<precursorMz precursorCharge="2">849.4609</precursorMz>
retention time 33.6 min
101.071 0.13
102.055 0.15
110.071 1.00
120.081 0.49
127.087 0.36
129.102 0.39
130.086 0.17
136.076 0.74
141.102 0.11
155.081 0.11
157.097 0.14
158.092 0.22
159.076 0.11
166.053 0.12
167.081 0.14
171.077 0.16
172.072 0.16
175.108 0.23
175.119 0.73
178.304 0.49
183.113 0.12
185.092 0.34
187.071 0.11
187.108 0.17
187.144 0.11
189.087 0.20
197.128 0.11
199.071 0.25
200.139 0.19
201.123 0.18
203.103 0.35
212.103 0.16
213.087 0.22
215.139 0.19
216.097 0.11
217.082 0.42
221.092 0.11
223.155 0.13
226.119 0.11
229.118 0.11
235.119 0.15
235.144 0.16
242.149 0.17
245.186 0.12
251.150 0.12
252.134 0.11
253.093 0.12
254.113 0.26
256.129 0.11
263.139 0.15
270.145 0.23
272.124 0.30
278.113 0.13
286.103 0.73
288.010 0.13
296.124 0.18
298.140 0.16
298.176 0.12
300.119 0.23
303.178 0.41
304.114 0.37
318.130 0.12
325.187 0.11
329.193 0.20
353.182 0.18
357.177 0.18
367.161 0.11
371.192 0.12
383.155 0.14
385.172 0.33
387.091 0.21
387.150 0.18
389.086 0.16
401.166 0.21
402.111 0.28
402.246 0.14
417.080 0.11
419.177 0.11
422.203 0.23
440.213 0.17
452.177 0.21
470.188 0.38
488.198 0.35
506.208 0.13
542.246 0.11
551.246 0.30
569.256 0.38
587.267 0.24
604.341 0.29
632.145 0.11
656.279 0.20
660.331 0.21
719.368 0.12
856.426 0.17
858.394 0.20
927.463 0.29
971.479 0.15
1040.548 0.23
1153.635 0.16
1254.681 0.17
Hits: {"TTIQTLLAHDQSTLR": 0.99}
Mods: none
Molecular formula: C72H124N22O25
Share of listed intensity explained: 21%
Backbone bonds with an ion: 9 of 14
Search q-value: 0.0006
From protein: Fumarylacetoacetase (O3P69_006193, A0AAW0U9E2)
Organism: Scylla paramamosain
Precursor neutral mass: 1696.907 Da
Interpreted peaks: 175.119 [y1], 604.341 [y5], 719.368 [y6], 856.426 [y7], 927.463 [y8], 1040.548 [y9], 1153.635 [y10], 1254.681 [y11], 203.103 [b2], 158.092 [y1-NH3], 185.092 [b2-H2O], 298.176 [b3-H2O], 175.108 [a2], 101.071 [Imm-Q], 110.071 [Imm-H]

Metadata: The sample analysed here came from Scylla paramamosain. Protease for the digest: trypsin. For these measurements the instrument was Orbitrap Fusion Lumos and fragmentation was done by HCD.